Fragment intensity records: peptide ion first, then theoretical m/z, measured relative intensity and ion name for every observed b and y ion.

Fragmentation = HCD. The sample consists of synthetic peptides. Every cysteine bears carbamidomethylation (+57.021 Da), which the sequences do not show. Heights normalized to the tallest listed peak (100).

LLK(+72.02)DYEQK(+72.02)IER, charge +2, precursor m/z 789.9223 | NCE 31
mz:175.119 ab:100 <y1>,
mz:1152.553 ab:28 <y8>,
mz:1037.526 ab:15 <y7>,
mz:874.463 ab:14 <y6>,
mz:1352.669 ab:13 <y9>,
mz:745.420 ab:13 <y5>,
mz:427.292 ab:12 <b3>,
mz:617.362 ab:10 <y4>,
mz:417.246 ab:9 <y3>,
mz:304.162 ab:8 <y2>,
mz:227.175 ab:6 <b2>,
mz:962.483 ab:5 <b7>,
mz:676.838 ab:3 <y9²⁺>,
mz:733.380 ab:2 <y10²⁺>,
mz:542.318 ab:2 <b4>,
mz:705.382 ab:1 <b5>,
mz:1162.599 ab:1 <b8>,
mz:1465.753 ab:1 <y10>,
mz:581.803 ab:1 <b8²⁺>

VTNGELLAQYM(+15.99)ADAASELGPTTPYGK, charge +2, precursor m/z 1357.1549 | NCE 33
mz:464.250 ab:100 <y4>,
mz:820.420 ab:72 <y8>,
mz:763.398 ab:33 <y7>,
mz:1477.717 ab:31 <y15>,
mz:1149.579 ab:30 <y11>,
mz:933.504 ab:28 <y9>,
mz:147.113 ab:27 <y1>,
mz:565.298 ab:24 <y5>,
mz:204.134 ab:18 <y2>,
mz:798.436 ab:18 <b8>,
mz:666.346 ab:16 <y6>,
mz:1220.616 ab:16 <y12>

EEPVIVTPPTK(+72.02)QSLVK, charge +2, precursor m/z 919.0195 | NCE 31
mz:1069.625 ab:100 <y9>,
mz:1170.673 ab:56 <y10>,
mz:1269.741 ab:40 <y11>,
mz:535.316 ab:36 <y9²⁺>,
mz:455.214 ab:33 <b4>,
mz:147.113 ab:29 <y1>,
mz:568.298 ab:23 <b5>,
mz:259.092 ab:22 <b2>,
mz:1382.825 ab:20 <y12>,
mz:667.366 ab:14 <b6>,
mz:972.572 ab:10 <y8>,
mz:574.356 ab:7 <y5>,
mz:356.145 ab:7 <b3>,
mz:768.414 ab:6 <b7>,
mz:696.374 ab:6 <b12²⁺>,
mz:875.520 ab:5 <y7>,
mz:774.472 ab:4 <y6>,
mz:359.265 ab:4 <y3>,
mz:246.181 ab:4 <y2>,
mz:446.297 ab:3 <y4>,
mz:1391.742 ab:2 <b12>,
mz:1578.947 ab:2 <y14>,
mz:962.519 ab:2 <b9>,
mz:1690.926 ab:1 <b15>,
mz:1481.894 ab:1 <y13>,
mz:632.345 ab:1 <b11²⁺>

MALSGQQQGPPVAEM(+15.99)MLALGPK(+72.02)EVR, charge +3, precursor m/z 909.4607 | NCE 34
mz:175.119 ab:100 <y1>,
mz:757.420 ab:59 <y6>,
mz:870.504 ab:33 <y7>,
mz:941.541 ab:28 <y8>,
mz:1054.625 ab:27 <y9>,
mz:1262.649 ab:27 <y23²⁺>,
mz:700.399 ab:25 <y5>,
mz:203.085 ab:23 <b2>,
mz:1206.107 ab:23 <y22²⁺>,
mz:844.398 ab:19 <b8>,
mz:1394.673 ab:18 <b14>,
mz:274.187 ab:16 <y2>

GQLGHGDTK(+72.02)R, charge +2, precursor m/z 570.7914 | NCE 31
mz:186.087 ab:100 <b2>,
mz:393.199 ab:87 <y6²⁺>,
mz:648.331 ab:79 <y5>,
mz:842.411 ab:71 <y7>,
mz:478.251 ab:50 <y8²⁺>,
mz:421.709 ab:47 <y7²⁺>,
mz:955.496 ab:41 <y8>,
mz:785.390 ab:38 <y6>,
mz:476.283 ab:30 <y3>,
mz:175.119 ab:29 <y1>,
mz:493.252 ab:18 <b5>,
mz:591.310 ab:12 <y4>,
mz:299.171 ab:8 <b3>,
mz:665.300 ab:7 <b7>,
mz:550.273 ab:5 <b6>,
mz:375.235 ab:4 <y2>,
mz:966.464 ab:4 <b9>,
mz:483.736 ab:3 <b9²⁺>,
mz:766.348 ab:3 <b8>,
mz:542.281 ab:2 <y9²⁺>

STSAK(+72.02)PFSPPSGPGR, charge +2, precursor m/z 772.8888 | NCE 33
mz:998.505 ab:100 <y10>,
mz:667.352 ab:22 <y7>,
mz:754.384 ab:7 <y8>,
mz:1198.621 ab:7 <y11>,
mz:175.119 ab:5 <y1>,
mz:901.453 ab:4 <y9>,
mz:547.272 ab:4 <b5>,
mz:347.156 ab:4 <b4>,
mz:499.756 ab:2 <y10²⁺>,
mz:599.814 ab:2 <y11²⁺>,
mz:570.299 ab:2 <y6>,
mz:189.087 ab:1 <b2>,
mz:276.119 ab:1 <b3>,
mz:473.247 ab:1 <y5>,
mz:1269.659 ab:1 <y12>,
mz:386.215 ab:1 <y4>,
mz:334.180 ab:1 <y7²⁺>,
mz:1356.691 ab:1 <y13>,
mz:329.193 ab:1 <y3>,
mz:644.325 ab:1 <b6>,
mz:232.140 ab:1 <y2>